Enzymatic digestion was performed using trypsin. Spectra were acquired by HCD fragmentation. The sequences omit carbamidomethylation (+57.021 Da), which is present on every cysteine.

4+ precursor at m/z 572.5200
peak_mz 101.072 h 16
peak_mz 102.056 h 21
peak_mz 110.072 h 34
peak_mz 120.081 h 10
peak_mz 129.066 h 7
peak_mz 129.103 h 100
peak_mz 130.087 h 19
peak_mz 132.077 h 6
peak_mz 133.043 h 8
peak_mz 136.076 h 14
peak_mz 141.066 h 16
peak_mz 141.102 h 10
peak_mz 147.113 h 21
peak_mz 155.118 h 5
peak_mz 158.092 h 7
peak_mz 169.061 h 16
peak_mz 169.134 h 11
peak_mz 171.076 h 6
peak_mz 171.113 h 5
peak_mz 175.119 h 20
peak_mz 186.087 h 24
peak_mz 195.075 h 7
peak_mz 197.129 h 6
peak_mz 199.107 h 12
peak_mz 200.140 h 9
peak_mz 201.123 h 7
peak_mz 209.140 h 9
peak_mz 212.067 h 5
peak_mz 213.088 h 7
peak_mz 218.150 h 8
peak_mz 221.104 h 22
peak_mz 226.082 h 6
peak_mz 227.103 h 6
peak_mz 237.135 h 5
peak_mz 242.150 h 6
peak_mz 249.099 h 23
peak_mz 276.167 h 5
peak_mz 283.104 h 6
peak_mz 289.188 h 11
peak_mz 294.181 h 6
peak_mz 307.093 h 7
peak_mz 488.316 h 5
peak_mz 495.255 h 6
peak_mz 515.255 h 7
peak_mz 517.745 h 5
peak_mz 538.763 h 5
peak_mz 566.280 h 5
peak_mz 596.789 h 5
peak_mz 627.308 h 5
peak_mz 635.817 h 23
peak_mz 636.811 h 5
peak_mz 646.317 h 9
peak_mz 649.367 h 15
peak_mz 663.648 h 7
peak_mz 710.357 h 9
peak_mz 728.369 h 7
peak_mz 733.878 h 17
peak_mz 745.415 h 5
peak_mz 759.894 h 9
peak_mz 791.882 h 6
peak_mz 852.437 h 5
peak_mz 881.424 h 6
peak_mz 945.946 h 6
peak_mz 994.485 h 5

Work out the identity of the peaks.
y1 +K at 147.113 | y2 +A at 218.150 | y3 +A at 289.188 | y5 +AK at 488.316 | y7 +EQ at 745.415 | y9++ +CE at 517.745 | y15++ at 881.424 | y16++ +E at 945.946 | y17++ +P at 994.485 | b2 +AN at 186.087 | b11++ at 627.308 | y1-H2O at 129.103 | y1-NH3 at 130.087 | y2-H2O at 200.140 | y2-NH3 at 201.123 | b2-NH3 at 169.061 | b3-NH3 at 283.104 | a2 at 158.092 | immonium Q at 101.072 | immonium E at 102.056 | immonium C(cam) at 133.043

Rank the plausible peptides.
ANNPEQNRLSECEEQAKAAK, high

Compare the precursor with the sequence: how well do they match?
Calculated m/z 572.5237 implies an error of -6.5 ppm.

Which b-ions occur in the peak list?
b2 and b11.